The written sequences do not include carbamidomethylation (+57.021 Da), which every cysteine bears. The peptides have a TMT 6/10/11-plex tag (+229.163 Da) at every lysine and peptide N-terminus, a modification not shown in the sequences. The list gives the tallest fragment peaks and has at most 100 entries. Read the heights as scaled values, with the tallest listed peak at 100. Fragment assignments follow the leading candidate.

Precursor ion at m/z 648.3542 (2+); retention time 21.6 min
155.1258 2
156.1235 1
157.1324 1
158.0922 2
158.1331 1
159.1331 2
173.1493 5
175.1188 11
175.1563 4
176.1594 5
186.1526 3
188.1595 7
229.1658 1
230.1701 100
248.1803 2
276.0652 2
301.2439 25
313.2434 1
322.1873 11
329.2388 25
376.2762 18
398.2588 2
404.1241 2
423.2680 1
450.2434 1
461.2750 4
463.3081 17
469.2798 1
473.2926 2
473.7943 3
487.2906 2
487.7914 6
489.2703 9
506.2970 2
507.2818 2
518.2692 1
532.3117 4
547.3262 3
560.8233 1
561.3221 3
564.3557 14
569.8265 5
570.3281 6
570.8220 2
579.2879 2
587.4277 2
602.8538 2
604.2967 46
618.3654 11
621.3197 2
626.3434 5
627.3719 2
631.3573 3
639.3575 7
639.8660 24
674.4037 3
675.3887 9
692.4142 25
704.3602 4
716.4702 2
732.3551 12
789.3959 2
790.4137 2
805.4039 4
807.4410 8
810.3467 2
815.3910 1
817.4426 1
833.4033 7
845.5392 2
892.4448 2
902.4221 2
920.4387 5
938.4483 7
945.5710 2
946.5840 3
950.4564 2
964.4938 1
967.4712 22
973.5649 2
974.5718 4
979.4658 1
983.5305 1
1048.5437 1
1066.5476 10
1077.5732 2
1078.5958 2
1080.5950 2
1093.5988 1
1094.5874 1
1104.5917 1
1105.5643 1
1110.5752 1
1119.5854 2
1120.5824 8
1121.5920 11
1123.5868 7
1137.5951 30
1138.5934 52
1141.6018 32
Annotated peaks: 376.2762 y1 +K | 463.3081 y2 +S | 564.3557 y3 +T | 692.4142 y4 +Q | 807.4410 y5 +D | 967.4712 y6 +C | 329.2388 b1 +V | 489.2703 b2 +C | 604.2967 b3 +D | 732.3551 b4 +Q | 833.4033 b5 +T | 920.4387 b6 +S | 547.3262 y3-17 | 674.4037 y4-18 | 675.3887 y4-17 | 790.4137 y5-17 | 815.3910 b5-18 | 902.4221 b6-18 | 301.2439 a1 | 461.2750 a2 | 704.3602 a4 | 805.4039 a5 | 892.4448 a6 | 404.1241 int(CDQ) | 230.1701 intact tag
Interpretation: VCDQTSK
Estimated probability: 99%
Calculated mass: 1294.6957 Da
Precursor mass error: -1.4 ppm
Bond coverage: 6 of 6
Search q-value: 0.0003
From protein: Transcriptional regulator ATRX (Atrx, Q61687)
Protein positions: 307-313
Organism: Mus musculus
Measured neutral mass: 1294.694 Da

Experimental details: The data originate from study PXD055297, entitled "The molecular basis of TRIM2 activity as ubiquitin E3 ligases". Species in the dataset: Homo sapiens and Mus musculus. Experimental condition: method: TMT isobaric labelling, high pH reversed-phase fractionation, nanoLC-MS/MS DDA; fraction: fraction 10. The sample was digested using trypsin. For these spectra the fragmentation method was HCD.